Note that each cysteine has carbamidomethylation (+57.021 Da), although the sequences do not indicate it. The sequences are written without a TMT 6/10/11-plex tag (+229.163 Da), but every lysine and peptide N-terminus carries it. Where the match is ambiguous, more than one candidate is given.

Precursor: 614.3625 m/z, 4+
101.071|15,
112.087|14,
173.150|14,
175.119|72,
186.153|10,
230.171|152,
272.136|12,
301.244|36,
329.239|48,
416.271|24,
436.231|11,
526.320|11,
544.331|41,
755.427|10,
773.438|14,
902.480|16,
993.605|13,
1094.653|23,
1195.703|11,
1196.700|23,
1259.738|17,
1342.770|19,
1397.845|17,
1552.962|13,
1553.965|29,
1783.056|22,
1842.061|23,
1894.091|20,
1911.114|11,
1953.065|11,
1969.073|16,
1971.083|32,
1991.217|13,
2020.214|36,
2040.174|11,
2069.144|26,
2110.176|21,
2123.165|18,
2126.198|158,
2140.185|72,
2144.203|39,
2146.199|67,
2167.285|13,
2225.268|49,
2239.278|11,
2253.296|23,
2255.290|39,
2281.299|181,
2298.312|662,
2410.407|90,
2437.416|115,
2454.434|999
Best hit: VSQQTEKTTTVKFNR - confident, 99%
Mods: only the fixed ones | Formula: C99[13C]12H187N26[15N]3O32 | Precursor mass error: -0.1 ppm | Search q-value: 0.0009 | Protein match: Programmed cell death protein 5 (PDCD5, O14737) | Position in protein: 99-113 | Species: Homo sapiens | Measured neutral mass: 2453.421 Da | Residues the ladder does not order: T10-K12, F13-N14
Ion assignments:
| m/z | ion |
|---|---|
| 175.119 | y1 |
| 436.231 | y3 |
| 993.605 | y6 |
| 1094.653 | y7 |
| 1195.703 | y8 |
| 1552.962 | y9 |
| 1783.056 | y11 |
| 1911.114 | y12 |
| 2126.198 | y14 |
| 329.239 | b1 |
| 416.271 | b2 |
| 544.331 | b3 |
| 773.438 | b5 |
| 902.480 | b6 |
| 1259.738 | b7 |
| 272.136 | y2-NH3 |
| 1894.091 | y12-NH3 |
| 526.320 | b3-H2O |
| 755.427 | b5-H2O |
| 1342.770 | b8-H2O |
| 301.244 | a1 |
| 2454.434 | precursor |
| 101.071 | Q immonium |
| 112.087 | R-NH3 immonium |
| 230.171 | cleaved tag |

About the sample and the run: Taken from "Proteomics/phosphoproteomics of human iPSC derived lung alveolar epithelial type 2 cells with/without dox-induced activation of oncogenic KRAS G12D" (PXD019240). organism=Homo sapiens. Experimental condition: strain: iPSC line with NKX2-1 GFP and SFTPC tdTomato reporters; material: iPSC-derived alveolar epithelial type 2 cells; genotype: doxycycline-inducible KRAS G12D in AAVS1; extract: whole proteome; tmt mix: doxycycline vs vehicle. Proteolysis: trypsin. Instrument | Q Exactive HF-X. Note that fragments of known charge are reported as if singly charged.